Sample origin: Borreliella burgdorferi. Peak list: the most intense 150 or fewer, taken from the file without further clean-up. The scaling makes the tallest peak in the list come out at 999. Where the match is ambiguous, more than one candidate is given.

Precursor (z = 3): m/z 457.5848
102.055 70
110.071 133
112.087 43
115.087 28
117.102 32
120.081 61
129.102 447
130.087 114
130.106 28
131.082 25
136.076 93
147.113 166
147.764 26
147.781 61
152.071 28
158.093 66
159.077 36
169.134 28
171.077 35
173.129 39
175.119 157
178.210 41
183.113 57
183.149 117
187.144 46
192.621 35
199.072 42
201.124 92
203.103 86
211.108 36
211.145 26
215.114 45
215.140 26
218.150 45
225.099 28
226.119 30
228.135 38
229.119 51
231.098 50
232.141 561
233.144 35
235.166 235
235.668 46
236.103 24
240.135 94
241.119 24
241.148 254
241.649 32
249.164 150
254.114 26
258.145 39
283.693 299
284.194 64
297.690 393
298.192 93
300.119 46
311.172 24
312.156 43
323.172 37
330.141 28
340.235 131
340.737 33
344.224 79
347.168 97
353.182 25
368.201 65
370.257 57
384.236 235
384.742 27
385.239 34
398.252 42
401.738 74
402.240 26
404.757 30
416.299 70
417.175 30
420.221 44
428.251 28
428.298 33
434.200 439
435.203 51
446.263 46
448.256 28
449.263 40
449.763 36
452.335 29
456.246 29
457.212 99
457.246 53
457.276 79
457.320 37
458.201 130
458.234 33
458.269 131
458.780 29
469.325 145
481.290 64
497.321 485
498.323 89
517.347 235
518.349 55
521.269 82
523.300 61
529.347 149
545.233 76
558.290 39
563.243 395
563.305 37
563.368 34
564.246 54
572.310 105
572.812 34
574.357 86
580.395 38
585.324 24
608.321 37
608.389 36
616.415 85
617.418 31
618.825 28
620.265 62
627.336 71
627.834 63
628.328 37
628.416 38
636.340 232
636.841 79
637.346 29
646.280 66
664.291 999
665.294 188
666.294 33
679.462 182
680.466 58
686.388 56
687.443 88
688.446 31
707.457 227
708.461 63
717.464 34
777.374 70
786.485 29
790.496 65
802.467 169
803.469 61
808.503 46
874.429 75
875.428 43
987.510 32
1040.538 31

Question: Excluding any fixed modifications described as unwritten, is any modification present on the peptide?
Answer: Reportable modification: yes; deamidation on N10.

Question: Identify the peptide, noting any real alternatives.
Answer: VQRIPITESN[Deamidated]GR (99%)

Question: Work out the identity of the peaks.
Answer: 102.06 = imm(E); 112.09 = imm(R-NH3); 158.09 = y1-NH3; 175.12 = y1; 183.15 = internal IP-CO; 187.14 = internal IT-CO; 192.62 = b3++; 203.10 = internal TE-CO; 211.11 = b2-NH3; 211.15 = internal IP; 215.11 = y2-NH3; 215.14 = internal IT; 228.14 = b2; 231.10 = internal TE; 232.14 = y2; 233.14 = y2 iso1; 249.16 = b4++; 297.69 = b5++; 298.19 = b5++ iso1; 330.14 = y3-NH3; 347.17 = y3; 384.24 = b3; 385.24 = b3 iso1; 398.25 = internal QRI; 404.76 = b7++; 417.18 = y4-NH3; 434.20 = y4; 435.20 = y4 iso1; 469.33 = a4; 497.32 = b4; 498.32 = b4 iso1; 545.23 = y5-H2O; 563.24 = y5; 563.31 = y10-H2O++; 564.25 = y5 iso1; 572.31 = y10++; 572.81 = y10++ iso1; 627.34 = y11-H2O++; 627.83 = y11-H2O++ iso1; 628.33 = y11-H2O++ iso2; 636.34 = y11++; 636.84 = y11++ iso1; 637.35 = y11++ iso2; 646.28 = y6-H2O; 664.29 = y6; 665.29 = y6 iso1; 666.29 = y6 iso2; 679.46 = a6; 680.47 = a6 iso1; 707.46 = b6; 708.46 = b6 iso1; 777.37 = y7; 790.50 = b7-H2O; 808.50 = b7; 874.43 = y8; 875.43 = y8 iso1; 987.51 = y9